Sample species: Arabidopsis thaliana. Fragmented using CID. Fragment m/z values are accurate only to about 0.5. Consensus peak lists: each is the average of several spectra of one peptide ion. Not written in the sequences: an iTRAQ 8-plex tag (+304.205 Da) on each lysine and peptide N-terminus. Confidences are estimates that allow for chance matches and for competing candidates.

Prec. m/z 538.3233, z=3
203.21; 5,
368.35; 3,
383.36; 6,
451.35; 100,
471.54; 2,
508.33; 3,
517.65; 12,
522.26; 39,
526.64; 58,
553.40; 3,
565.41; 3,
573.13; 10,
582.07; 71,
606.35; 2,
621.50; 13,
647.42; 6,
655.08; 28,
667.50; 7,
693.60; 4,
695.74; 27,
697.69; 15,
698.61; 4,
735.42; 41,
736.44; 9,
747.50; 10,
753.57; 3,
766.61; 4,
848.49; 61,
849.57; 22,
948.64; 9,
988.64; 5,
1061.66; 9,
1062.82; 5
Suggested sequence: MIGELVNTK
Assignment confidence: 0.98
Modifications: only the fixed ones; Molecular formula: C57[13C]14H125N17[15N]2O20S; Theoretical neutral mass: 1611.9479 Da; Matched intensity: 65%; Cleavages seen: 5 of 8; Residues the ladder does not order: M1-G3, V6-N7
Assigned peaks: [(368.35, "b4++"), (383.36, "y4++"), (451.35, "y1+"), (522.26, "b7-H2O++"), (573.13, "b8-H2O++"), (582.07, "b8++"), (606.35, "b3+"), (735.42, "b4+"), (736.44, "b4+ M+1"), (747.50, "y4-H2O+"), (848.49, "b5+"), (849.57, "b5+ M+1"), (1061.66, "b7+"), (1062.82, "b7+ M+1")]